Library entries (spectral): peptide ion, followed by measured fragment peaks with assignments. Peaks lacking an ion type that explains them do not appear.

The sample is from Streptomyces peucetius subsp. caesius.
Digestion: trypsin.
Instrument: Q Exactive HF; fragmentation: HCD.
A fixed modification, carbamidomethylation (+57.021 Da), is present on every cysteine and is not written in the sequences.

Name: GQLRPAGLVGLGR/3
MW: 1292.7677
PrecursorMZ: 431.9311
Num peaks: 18
101.07 7 imm Q
112.09 10 imm R-NH3
158.09 14 a2
169.06 15 b2-NH3
175.12 47 y1
186.09 13 b2
215.11 15 y2-NH3
232.14 12 y2
345.22 14 y3
402.25 100 y4
455.27 6 b4
498.31 7 y10²⁺
501.31 33 y5
554.85 28 y11²⁺
680.38 28 b7
765.47 35 a8
793.47 37 b8
839.51 8 y9
Confidence: confident

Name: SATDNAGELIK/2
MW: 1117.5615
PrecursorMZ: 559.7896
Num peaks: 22
84.08 22 imm K-NH3
86.10 26 imm L/I
87.06 17 imm N
129.07 8 internal AG
129.10 19 y1-H2O
130.09 23 y1-NH3
131.08 100 a2
145.10 7 internal AT-CO
147.11 44 y1
159.08 50 b2
173.09 7 internal AT
189.09 10 internal TD-CO
217.08 20 internal TD
260.20 21 y2
300.15 12 internal GEL
371.19 9 internal AGEL
373.28 11 y3
507.27 8 y10-H2O²⁺
630.38 24 y6
744.42 37 y7
859.45 22 y8
960.50 22 y9
Confidence: confident